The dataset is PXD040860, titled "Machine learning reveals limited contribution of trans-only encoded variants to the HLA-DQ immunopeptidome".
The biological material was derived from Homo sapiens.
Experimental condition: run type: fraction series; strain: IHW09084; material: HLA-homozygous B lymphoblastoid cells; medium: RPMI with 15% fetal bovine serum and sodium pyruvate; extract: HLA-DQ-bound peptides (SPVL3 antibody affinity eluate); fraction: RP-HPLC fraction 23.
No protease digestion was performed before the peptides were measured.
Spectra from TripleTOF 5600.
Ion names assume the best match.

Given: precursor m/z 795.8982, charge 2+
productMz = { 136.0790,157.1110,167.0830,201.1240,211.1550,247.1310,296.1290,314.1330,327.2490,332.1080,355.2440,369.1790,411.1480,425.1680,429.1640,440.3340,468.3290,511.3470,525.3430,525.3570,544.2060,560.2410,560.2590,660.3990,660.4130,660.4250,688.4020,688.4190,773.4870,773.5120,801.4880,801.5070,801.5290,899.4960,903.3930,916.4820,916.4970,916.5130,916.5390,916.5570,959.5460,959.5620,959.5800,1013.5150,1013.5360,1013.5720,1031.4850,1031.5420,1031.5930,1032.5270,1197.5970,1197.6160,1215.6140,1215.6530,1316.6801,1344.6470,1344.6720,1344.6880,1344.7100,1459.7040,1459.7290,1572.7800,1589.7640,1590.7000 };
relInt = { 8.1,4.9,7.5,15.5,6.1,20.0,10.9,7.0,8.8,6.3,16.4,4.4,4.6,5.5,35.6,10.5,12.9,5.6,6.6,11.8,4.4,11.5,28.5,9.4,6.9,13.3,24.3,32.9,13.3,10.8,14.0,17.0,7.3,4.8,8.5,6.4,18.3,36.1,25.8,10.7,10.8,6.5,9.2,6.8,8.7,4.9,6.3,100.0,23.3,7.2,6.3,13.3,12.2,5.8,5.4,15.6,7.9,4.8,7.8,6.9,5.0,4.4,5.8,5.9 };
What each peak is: y2 (247.13), y5 (560.26), y8 (903.39), b3 (355.24), b4 (468.33), b5 (525.36), b6 (688.42), b7 (801.51), b8 (916.51), b9 (1031.54), b11 (1215.65), b12 (1344.67), b13 (1459.70), b8-NH3 (899.50), b9-H2O (1013.54), b11-H2O (1197.62), a3 (327.25), a4 (440.33), a12 (1316.68), internal PSE (314.13), internal SED (332.11), internal DPSE (429.16)
Peptide: RVVLGYLDDPSEDI (almost certain, 99%)
PTMs: none
Elemental formula: C70H111N17O25
Calculated mass: 1589.7937 Da
Precursor mass error: -7.4 ppm
Source protein: Phospholipase D1 (PLD1, Q13393)
Position in protein: 961-974
Protein's organism: Homo sapiens
Measured neutral mass: 1589.782 Da